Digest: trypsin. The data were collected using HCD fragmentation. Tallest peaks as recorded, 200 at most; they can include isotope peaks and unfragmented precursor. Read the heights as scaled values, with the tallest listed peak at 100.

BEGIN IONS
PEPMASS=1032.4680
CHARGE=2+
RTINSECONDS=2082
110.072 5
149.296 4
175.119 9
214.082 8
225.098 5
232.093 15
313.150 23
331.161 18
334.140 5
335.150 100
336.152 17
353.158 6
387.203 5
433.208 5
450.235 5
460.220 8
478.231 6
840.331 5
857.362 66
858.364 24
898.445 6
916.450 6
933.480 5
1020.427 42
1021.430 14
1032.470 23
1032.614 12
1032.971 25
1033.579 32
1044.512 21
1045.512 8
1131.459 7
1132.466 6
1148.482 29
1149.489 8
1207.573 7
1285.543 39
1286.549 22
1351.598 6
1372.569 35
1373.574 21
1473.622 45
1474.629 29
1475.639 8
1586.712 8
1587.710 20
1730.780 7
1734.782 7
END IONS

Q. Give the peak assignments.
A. 175.119 (y1), 335.150 (y2), 857.362 (y6), 1020.427 (y7), 1148.482 (y8), 1285.543 (y9), 1372.569 (y10), 1473.622 (y11), 1586.712 (y12), 232.093 (b3), 331.161 (b4), 478.231 (b5), 916.450 (b9), 1044.512 (b10), 1207.573 (b11), 840.331 (y6-NH3), 1131.459 (y8-NH3), 214.082 (b3-H2O), 313.150 (b4-H2O), 460.220 (b5-H2O), 898.445 (b9-H2O), 450.235 (a5), 1032.470 (p^2), 225.098 (int(SH)), 353.158 (int(SHQ)), 110.072 (H immonium), 336.152 (y2 iso1), 858.364 (y6 iso1), 1021.430 (y7 iso1), 1032.971 (p^2 iso1), 1045.512 (b10 iso1), 1132.466 (y8-NH3 iso1), 1149.489 (y8 iso1), 1286.549 (y9 iso1), 1373.574 (y10 iso1), 1474.629 (y11 iso1), 1475.639 (y11 iso2)

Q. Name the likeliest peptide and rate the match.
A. SGSVFLTSHQYPFYDC[Carbamidomethyl]R
Confidence: very strong
Lower-ranked matches: none

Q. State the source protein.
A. Plexin-B2 (Plxnb2, B2RXS4), residues 602 to 618 (shared; other genes: 1).

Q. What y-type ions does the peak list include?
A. y1, y2, y6, y7, y8, y9, y10, y11 and y12.

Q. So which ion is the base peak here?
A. You are looking at y2 at m/z 335.150, which corresponds to the last 2 residues (CR), charge 1+.